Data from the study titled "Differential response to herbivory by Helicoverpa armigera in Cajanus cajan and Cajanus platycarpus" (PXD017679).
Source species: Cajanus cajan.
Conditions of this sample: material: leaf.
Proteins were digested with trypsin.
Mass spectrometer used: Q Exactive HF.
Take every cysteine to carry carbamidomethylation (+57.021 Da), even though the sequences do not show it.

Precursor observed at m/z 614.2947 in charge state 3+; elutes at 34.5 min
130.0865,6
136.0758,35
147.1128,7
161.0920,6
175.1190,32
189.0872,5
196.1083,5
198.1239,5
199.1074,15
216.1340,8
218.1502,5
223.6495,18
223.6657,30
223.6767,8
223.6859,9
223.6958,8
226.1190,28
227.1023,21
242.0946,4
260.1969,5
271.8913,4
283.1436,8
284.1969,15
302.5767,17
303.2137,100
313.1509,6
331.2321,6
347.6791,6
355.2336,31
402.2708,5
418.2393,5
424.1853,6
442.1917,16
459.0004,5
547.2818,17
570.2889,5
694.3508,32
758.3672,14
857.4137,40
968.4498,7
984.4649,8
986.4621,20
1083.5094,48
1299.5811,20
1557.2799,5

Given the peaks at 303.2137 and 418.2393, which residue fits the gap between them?
Here the gap is 115.0256, a match for aspartate (D) with its residue mass of 115.0269.

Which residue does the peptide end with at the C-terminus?
R, that is, arginine.

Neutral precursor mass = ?
M = (m/z − 1.00728) × 3 = 1839.862 Da.

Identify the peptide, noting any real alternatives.
TSKPQSEPEYFEDKR, 99%

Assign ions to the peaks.
136.0758 (imm(Y)); 161.0920 (a2); 175.1190 (y1); 189.0872 (b2); 198.1239 (int(PQ-CO)); 199.1074 (b4-NH3 2+); 216.1340 (int(SK)); 226.1190 (int(PQ)); 227.1023 (int(EP)); 303.2137 (y2); 313.1509 (int(PQS)); 347.6791 (y5 2+); 418.2393 (y3); 442.1917 (int(PQSE)); 547.2818 (y4); 694.3508 (y5); 758.3672 (b7); 857.4137 (y6); 968.4498 (y7-H2O); 984.4649 (b9); 986.4621 (y7); 1083.5094 (y8); 1299.5811 (y10)

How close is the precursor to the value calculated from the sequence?
Against the calculated m/z of 614.2952, the error is -0.9 ppm.

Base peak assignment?
The peak at m/z 303.2137 is assigned to y2, which represents the last 2 residues (KR), charge 1+.

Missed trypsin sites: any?
After K14; 1 in total.